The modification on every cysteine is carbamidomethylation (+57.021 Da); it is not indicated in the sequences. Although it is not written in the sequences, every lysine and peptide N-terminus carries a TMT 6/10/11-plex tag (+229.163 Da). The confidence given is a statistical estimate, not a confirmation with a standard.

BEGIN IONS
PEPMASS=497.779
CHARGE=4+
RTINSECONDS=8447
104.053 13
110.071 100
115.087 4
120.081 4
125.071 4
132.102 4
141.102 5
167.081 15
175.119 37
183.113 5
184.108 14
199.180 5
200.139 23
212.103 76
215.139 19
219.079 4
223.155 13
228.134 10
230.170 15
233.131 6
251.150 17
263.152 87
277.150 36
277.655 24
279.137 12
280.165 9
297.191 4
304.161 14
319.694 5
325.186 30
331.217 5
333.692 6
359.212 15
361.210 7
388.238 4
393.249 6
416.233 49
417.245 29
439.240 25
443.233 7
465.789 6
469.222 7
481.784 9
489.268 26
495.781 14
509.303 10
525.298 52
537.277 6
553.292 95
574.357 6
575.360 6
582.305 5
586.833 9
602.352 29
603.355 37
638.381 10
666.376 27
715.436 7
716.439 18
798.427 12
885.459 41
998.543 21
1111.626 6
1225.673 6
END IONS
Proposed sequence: EGHLPNLLSMIHIER
Confidence: high
Modifications: only the fixed ones; Bond coverage: 13 of 14; Species: Mus musculus
Annotated peaks:
104.05 imm. M
110.07 imm. H
175.12 y(1)+
184.11 internal PN-CO
200.14 internal NL-CO
212.10 internal PN
219.08 internal SM
223.16 internal HL-CO
228.13 internal NL
230.17 whole tag
251.15 internal HL
277.15 b(3)++
277.66 y(4)++
304.16 y(2)+
325.19 internal LPN
331.22 a(1)+
333.69 b(4)++
359.21 b(1)+
388.24 a(2)+
416.23 b(2)+
417.25 y(3)+
439.24 b(6)++
443.23 y(7)++
469.22 internal SMIH
495.78 b(7)++
525.30 a(3)+
537.28 y(4)-NH3+
553.29 b(3)+
586.83 b(9)-H2O++
638.38 a(4)+
666.38 b(4)+
798.43 y(6)+
885.46 y(7)+
998.54 y(8)+
1111.63 y(9)+
1225.67 y(10)+

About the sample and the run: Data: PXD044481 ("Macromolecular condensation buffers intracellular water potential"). Material from Mus musculus was analysed. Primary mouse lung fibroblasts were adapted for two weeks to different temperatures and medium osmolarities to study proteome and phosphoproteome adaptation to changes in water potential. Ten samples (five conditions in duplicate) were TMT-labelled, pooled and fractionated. Recorded for this sample: material: primary lung fibroblasts; tmt channels: control, hypoosmotic, hyperosmotic, low temperature, high temperature (duplicates) mixed in one run. The proteins underwent trypsin digestion. Fragment spectra were generated by HCD and measured on Q Exactive.